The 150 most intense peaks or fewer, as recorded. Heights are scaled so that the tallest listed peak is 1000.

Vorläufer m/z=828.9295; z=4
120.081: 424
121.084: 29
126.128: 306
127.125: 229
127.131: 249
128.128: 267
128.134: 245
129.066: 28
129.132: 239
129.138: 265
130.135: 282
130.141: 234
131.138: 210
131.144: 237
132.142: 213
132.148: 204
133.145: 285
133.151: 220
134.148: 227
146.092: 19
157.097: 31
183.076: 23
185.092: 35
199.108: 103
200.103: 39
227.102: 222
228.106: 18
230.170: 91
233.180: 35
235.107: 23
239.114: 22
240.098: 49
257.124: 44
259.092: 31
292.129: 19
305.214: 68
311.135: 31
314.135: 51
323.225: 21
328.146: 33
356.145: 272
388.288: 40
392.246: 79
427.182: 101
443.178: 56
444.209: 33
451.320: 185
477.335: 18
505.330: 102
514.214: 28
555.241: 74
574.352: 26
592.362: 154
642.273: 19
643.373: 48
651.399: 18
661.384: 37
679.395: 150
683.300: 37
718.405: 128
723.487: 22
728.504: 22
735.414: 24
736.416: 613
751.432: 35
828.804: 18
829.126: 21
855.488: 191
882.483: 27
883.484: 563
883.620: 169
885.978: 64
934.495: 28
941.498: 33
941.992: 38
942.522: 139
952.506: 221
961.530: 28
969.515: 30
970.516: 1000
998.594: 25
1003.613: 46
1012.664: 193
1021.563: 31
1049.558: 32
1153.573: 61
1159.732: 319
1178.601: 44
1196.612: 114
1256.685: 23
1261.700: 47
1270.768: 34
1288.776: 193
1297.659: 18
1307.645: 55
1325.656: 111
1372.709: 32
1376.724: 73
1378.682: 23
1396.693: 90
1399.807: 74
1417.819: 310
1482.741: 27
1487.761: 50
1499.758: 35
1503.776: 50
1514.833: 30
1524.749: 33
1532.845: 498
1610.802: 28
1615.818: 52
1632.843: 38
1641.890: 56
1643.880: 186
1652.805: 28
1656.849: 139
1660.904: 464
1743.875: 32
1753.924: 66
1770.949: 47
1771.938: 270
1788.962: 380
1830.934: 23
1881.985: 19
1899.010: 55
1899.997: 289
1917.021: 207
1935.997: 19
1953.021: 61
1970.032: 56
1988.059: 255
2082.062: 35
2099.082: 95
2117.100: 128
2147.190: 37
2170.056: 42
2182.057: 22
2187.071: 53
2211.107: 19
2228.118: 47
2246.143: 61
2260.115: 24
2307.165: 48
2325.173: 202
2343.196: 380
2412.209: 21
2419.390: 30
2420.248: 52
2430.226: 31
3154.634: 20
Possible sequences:
1. [+304.2071]-SLSSGFSPEEAQQQDEEFEK[+304.2071]K[+304.2071]: 0.99
PTMs: a TMTpro tag on the N-terminus, a TMTpro tag on K20 and a TMTpro tag on K21
Calculated monoisotopic mass: 3311.6979 Da
Taxon: Rattus norvegicus
Stretches of unproven order: none
Interpreted peaks: 120.081 -> Imm-F, 121.084 -> Imm-F isotope, 126.128 -> reporter ion, 127.125 -> reporter ion, 127.131 -> reporter ion, 128.128 -> reporter ion, 128.134 -> reporter ion, 129.132 -> reporter ion, 129.138 -> reporter ion, 130.135 -> reporter ion, 130.141 -> reporter ion, 131.138 -> reporter ion, 131.144 -> reporter ion, 132.142 -> reporter ion, 132.148 -> reporter ion, 133.145 -> reporter ion, 133.151 -> reporter ion, 134.148 -> reporter ion, 157.097 -> int. SP-28, 185.092 -> int. SP, 199.108 -> int. PE-28, 200.103 -> int. AQ, 227.102 -> int. PE, 228.106 -> int. PE isotope, 235.107 -> int. FS, 257.124 -> int. QQ, 259.092 -> int. EE, 292.129 -> int. SGF, 305.214 -> intact tag, 314.135 -> int. SPE, 356.145 -> int. PEE, 392.246 -> b_1, 427.182 -> int. PEEA, 443.178 -> int. SPEE, 451.320 -> y_1, 477.335 -> a_2, 505.330 -> b_2, 555.241 -> int. PEEAQ, 574.352 -> b_3-18, 592.362 -> b_3, 651.399 -> a_4, 661.384 -> b_4-18, 679.395 -> b_4, 683.300 -> int. PEEAQQ, 718.405 -> b_5-18, 736.416 -> b_5, 855.488 -> a_6, 883.484 -> b_6, 883.620 -> y_2, 885.978 -> y_9-18(2+), 942.522 -> a_7, 952.506 -> b_7-18, 970.516 -> b_7, 1012.664 -> y_3, 1049.558 -> b_8-18, 1159.732 -> y_4, 1178.601 -> b_9-18, 1196.612 -> b_9, 1270.768 -> y_5-18, 1288.776 -> y_5, 1297.659 -> a_10, 1307.645 -> b_10-18, 1325.656 -> b_10, 1378.682 -> b_11-18, 1396.693 -> b_11, 1399.807 -> y_6-18, 1417.819 -> y_6, 1514.833 -> y_7-18, 1524.749 -> b_12, 1532.845 -> y_7, 1643.880 -> y_8-17, 1652.805 -> b_13, 1656.849 -> precursor(2+), 1660.904 -> y_8, 1770.949 -> y_9-18, 1771.938 -> y_9-17, 1788.962 -> y_9, 1899.010 -> y_10-18, 1899.997 -> y_10-17, 1917.021 -> y_10, 1970.032 -> y_11-18, 1988.059 -> y_11, 2099.082 -> y_12-18, 2117.100 -> y_12, 2228.118 -> y_13-18, 2246.143 -> y_13, 2325.173 -> y_14-18, 2343.196 -> y_14, 2412.209 -> y_15-18, 2430.226 -> y_15

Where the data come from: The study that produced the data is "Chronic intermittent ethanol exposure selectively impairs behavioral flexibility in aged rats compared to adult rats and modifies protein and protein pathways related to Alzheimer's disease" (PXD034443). Sample source (organism): Rattus norvegicus. Conditions of this sample: material: hippocampus; time: young adult (8 weeks old at start); tmt mix: ethanol gavage and water gavage rats; fraction: 19. Digestion was done with trypsin. The mass spectrometer used for acquisition was Q Exactive HF.